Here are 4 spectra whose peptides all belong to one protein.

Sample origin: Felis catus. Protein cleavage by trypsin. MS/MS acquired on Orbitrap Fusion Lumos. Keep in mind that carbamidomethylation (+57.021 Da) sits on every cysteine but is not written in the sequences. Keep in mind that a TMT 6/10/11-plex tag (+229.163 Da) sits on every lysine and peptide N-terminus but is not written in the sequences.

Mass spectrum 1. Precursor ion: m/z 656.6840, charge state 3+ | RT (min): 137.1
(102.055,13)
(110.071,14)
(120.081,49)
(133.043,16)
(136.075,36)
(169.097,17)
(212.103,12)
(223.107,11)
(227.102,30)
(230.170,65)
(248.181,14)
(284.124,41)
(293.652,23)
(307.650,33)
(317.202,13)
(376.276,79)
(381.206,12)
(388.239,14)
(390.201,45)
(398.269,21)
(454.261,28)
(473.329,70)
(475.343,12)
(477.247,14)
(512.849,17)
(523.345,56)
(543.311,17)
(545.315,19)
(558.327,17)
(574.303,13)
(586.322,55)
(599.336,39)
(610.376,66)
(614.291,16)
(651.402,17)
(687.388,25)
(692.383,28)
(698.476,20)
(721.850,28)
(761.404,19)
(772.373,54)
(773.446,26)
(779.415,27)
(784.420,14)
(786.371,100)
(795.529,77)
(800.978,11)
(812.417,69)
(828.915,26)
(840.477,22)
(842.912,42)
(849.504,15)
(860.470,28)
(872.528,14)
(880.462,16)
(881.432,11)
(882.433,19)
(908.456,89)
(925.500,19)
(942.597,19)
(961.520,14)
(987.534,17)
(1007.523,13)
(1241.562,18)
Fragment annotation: 376.276: y1, 523.345: y2, 610.376: y3, 773.446: y4, 860.470: y5, 961.520: y6, 545.315: b3, 692.383: b4, 779.415: b5, 908.456: b6, 1007.523: b7, 761.404: b5-H2O, 317.202: a1, 880.462: a6, 102.055: immonium E, 120.081: immonium F, 136.075: immonium Y, 230.170: cleaved tag
Potential peptides: {"DLSFSEVTSYSFK": "firm, 99%"}

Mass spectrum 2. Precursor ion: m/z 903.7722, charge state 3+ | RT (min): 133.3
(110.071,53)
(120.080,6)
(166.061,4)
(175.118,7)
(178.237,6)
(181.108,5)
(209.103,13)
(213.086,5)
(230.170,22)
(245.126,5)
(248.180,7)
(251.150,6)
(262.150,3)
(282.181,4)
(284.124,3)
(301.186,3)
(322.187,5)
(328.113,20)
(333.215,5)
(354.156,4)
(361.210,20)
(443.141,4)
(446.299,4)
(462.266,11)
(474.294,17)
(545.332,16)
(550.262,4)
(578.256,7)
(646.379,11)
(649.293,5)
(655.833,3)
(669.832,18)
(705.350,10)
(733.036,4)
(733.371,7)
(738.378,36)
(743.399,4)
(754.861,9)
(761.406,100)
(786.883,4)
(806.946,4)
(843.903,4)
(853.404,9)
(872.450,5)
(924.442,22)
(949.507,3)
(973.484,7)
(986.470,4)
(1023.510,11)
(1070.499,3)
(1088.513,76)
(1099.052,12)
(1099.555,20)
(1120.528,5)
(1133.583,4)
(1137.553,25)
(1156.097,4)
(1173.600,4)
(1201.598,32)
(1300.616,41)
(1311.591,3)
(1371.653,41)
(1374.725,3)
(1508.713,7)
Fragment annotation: 175.118: y1, 262.150: y2, 462.266: y4, 738.378: y6, 853.404: y7, 924.442: y8, 1023.510: y9, 1137.553: y10, 1300.616: y11, 1371.653: y12, 1508.713: y13, 754.861: y13(2+), 361.210: b1, 474.294: b2, 545.332: b3, 646.379: b4, 761.406: b5, 973.484: b7, 1088.513: b8, 1201.598: b9, 669.832: b10(2+), 705.350: b11(2+), 786.883: b12(2+), 843.903: b13(2+), 986.470: b16(2+), 245.126: y2-NH3, 1120.528: y10-NH3, 743.399: b5-H2O, 1070.499: b8-H2O, 333.215: a1, 446.299: a2, 1173.600: a9, 181.108: internal HA-CO, 209.103: internal HA, 213.086: internal DP, 251.150: internal IH, 322.187: internal IHA, 328.113: internal DPD, 443.141: internal DPDD, 578.256: internal PDDIH, 649.293: internal PDDIHA, 110.071: immonium H, 120.080: immonium F, 230.170: cleaved tag
Potential peptides: {"MIATDPDDIHAYNVADFESLSR": "firm, 99%"}

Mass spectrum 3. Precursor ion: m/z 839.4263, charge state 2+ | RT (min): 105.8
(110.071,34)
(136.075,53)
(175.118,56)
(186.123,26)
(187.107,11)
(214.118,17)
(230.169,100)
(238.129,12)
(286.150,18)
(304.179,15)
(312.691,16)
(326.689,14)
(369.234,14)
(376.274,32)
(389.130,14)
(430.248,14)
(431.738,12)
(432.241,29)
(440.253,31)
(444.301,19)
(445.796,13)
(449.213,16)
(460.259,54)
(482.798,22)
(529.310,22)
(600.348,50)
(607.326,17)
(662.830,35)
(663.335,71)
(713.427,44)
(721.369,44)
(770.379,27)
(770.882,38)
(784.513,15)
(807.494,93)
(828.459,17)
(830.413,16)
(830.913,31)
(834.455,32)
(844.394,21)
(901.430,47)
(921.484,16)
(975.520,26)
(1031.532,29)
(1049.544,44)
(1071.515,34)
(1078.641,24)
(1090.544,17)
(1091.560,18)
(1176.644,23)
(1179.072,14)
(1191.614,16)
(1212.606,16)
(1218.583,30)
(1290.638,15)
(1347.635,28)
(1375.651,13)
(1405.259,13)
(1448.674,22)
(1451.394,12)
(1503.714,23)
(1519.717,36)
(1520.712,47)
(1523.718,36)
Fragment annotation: 175.118: y1, 844.394: y6, 1071.515: y8, 1218.583: y9, 1347.635: y10, 460.259: b2, 607.326: b3, 721.369: b4, 834.455: b5, 921.484: b6, 1049.544: b7, 1212.606: b8, 1503.714: b10, 286.150: y2-NH3, 449.213: y3-NH3, 1031.532: b7-H2O, 830.413: precursor-H2O(2+), 830.913: precursor-NH3(2+), 136.075: immonium Y, 230.169: cleaved tag
Potential peptides: {"TEFNLSQYYQR": "firm, 99%"}
Likely interfering peptide: REHINLGCDVDFDIAGPSIR, 3+, precursor 838.43. Ions: 529.310: y5, 600.348: y6, 713.427: y7, 828.459: y8, 975.520: y9, 1090.544: y10

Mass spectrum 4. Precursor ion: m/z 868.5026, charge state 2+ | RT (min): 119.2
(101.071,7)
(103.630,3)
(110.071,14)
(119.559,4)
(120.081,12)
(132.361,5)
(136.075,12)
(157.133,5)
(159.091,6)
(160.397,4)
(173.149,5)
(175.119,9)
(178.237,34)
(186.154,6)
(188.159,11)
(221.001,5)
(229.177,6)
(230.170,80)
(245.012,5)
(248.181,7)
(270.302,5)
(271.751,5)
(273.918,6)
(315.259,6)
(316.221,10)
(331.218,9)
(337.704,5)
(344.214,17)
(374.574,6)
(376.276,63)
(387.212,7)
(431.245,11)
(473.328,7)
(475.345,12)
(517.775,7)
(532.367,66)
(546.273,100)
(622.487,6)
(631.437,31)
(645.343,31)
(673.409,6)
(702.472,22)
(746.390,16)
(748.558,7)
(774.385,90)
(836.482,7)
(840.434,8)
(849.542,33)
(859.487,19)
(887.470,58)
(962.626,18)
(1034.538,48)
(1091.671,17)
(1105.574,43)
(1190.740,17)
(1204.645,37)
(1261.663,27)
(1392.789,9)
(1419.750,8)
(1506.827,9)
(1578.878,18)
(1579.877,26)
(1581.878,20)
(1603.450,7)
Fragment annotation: 376.276: y1, 475.345: y2, 532.367: y3, 631.437: y4, 702.472: y5, 849.542: y6, 962.626: y7, 1091.671: y8, 1190.740: y9, 1392.789: y11, 344.214: b1, 431.245: b2, 546.273: b3, 645.343: b4, 774.385: b5, 887.470: b6, 1034.538: b7, 1105.574: b8, 1204.645: b9, 1261.663: b10, 316.221: a1, 746.390: a5, 120.081: immonium F, 230.170: cleaved tag
Potential peptides: {"NSDVEIFAVGVK": "firm, 99%"}

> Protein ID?
Collagen type XII alpha 1 chain (COL12A1, A0ABI7XGY5).